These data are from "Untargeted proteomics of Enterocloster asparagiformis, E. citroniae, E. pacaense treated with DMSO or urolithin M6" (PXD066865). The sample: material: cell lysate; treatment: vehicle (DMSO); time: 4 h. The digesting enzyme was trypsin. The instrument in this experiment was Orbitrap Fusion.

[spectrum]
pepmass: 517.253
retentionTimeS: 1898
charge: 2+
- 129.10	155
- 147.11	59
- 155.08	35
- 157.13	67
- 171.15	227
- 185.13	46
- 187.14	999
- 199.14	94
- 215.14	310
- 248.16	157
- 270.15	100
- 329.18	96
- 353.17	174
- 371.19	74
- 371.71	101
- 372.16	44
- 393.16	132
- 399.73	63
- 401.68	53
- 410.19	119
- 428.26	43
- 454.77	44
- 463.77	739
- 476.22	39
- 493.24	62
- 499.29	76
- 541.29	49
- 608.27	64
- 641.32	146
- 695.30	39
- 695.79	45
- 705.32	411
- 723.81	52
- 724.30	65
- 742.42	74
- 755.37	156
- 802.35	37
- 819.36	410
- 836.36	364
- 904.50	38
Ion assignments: y1 +K at 147.11, y4 +QM(ox)A at 493.24, y5 +D at 608.27, y6 +P at 705.32, y6++ at 353.17, y7 +N at 819.36, y7++ at 410.19, b2 +TI at 215.14, b3 +N at 329.18, y1-H2O at 129.10, y4-NH3 at 476.22, y6-CH4SO at 641.32, y7-CH4SO at 755.37, y7-NH3 at 802.35, y7-NH3++ at 401.68, a2 at 187.14
Proposed peptide: TINPDQM(ox)AK 99%
Mods: oxidation on M7 | Molecular formula: C42H72N12O16S | Calculated monoisotopic mass: 1032.4910 Da | Share of listed intensity explained: 54% | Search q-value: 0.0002 | Organism: [Clostridium] asparagiforme | Observed mass: 1032.491 Da | Order not shown by the fragments: T1-I2, Q6-A8